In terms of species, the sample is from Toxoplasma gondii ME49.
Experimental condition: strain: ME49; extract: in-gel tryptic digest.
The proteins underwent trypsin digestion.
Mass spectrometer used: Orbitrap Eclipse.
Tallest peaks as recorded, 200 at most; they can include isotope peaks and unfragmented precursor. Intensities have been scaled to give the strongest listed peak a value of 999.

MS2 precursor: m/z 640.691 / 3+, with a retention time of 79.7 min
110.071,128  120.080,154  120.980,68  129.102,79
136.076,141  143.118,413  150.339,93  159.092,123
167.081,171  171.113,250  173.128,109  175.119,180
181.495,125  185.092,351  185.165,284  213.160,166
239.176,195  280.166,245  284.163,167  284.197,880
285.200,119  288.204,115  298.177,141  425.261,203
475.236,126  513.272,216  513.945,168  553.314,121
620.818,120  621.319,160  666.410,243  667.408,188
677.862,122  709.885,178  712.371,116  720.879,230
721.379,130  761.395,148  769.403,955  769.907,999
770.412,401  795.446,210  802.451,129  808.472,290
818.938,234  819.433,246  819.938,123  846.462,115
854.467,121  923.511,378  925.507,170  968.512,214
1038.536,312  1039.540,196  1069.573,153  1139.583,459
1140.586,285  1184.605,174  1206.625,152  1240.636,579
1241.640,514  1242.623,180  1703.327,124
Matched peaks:
y1: 175.119
y2: 288.204
y3: 425.261
y4: 553.314
y5: 666.410
y6: 795.446
y7: 923.511
y8: 1038.536
y9: 1139.583
y10: 1240.636
y10 2+: 620.818
y12 2+: 720.879
y13 2+: 769.403
y14 2+: 818.938
b2: 171.113
b3: 284.197
y12-NH3 2+: 712.371
a2: 143.118
int(PS-H2O): 167.081
int(PS): 185.092
int(IV-CO): 185.165
int(IV): 213.160
int(PSI-H2O): 280.166
int(VPS): 284.163
int(PSI): 298.177
Imm-H: 110.071
b3 13C: 285.200
y10 2+ 13C: 621.319
y5 13C: 667.408
y12 2+ 13C: 721.379
y13 2+ 13C: 769.907
y13 2+ 13C2: 770.412
y14 2+ 13C: 819.433
y14 2+ 13C2: 819.938
y8 13C: 1039.540
y9 13C: 1140.586
y10 13C: 1241.640
Proposed sequence: GLIVPSITTDQELQHLR [secure, 99%]
Cleavages seen: 14 of 16 | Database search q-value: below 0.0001 | Protein: Eukaryotic translation initiation factor 6 (EIF6, A0A125YK97) | Protein positions: 84-100 | Taxon: Toxoplasma gondii | Measured neutral mass: 1919.051 Da | Residues whose order the peaks leave open: G1-L2, S6-I7